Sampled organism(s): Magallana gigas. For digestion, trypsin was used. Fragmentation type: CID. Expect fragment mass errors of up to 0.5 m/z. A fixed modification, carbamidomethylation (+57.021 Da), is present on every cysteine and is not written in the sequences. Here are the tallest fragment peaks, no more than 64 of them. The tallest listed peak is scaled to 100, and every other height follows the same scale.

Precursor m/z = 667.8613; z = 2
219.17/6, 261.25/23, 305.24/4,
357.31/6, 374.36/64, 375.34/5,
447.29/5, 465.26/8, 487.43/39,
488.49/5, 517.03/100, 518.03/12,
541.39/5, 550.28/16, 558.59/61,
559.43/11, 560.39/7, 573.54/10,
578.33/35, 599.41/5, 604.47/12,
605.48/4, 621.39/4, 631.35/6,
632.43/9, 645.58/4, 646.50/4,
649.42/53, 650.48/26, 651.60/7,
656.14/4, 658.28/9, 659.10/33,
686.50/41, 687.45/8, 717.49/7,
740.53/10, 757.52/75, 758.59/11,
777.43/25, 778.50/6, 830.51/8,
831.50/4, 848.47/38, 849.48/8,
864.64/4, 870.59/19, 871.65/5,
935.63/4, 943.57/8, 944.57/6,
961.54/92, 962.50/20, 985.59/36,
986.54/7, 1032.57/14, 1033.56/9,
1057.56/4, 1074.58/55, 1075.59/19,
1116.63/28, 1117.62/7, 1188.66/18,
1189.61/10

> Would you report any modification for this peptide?
No reportable modification.

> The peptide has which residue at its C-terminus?
K (lysine).

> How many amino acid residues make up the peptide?
A total of 12 residues.

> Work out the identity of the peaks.
b2 219.17, y2 261.25, y3-17 357.31, y3 374.36, y3 iso1 375.34, b4-18 447.29, b4 465.26, y4 487.43, y4 iso1 488.49, y5-17 541.39, a5 550.28, y5 or y10(2+) 558.59, b5 578.33, a6 621.39, b6-18 631.35, y11(2+) 632.43, b6 649.42, b6 iso1 650.48, precursor-18(2+) 659.10, y6 686.50, y6 iso1 687.45, y7-17 740.53, y7 757.52, y7 iso1 758.59, b7 777.43, b7 iso1 778.50, b8-18 830.51, b8 848.47, b8 iso1 849.48, y8 870.59, y8 iso1 871.65, b9-18 943.57, b9 961.54, b9 iso1 962.50, y9 985.59, y9 iso1 986.54, b10-17 1057.56, b10 1074.58, b10 iso1 1075.59, y10 1116.63, y10 iso1 1117.62, b11 1188.66, b11 iso1 1189.61

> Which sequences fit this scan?
AFMDLAQAILNK
P(correct): 99%

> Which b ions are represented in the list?
b2, b4, b5, b6, b7, b8, b9, b10 and b11.

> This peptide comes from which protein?
Ras-related protein Rab-10 (CGI_10021264, K1R4S7), residues 162 to 173; it is shared, with other genes numbering 1.

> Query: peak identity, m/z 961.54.
The ion b9 accounts for m/z 961.54: the first 9 residues (AFMDLAQAI), charge 1+.

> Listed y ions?
y2, y3, y4, y6, y7, y8, y9, y10 and y11.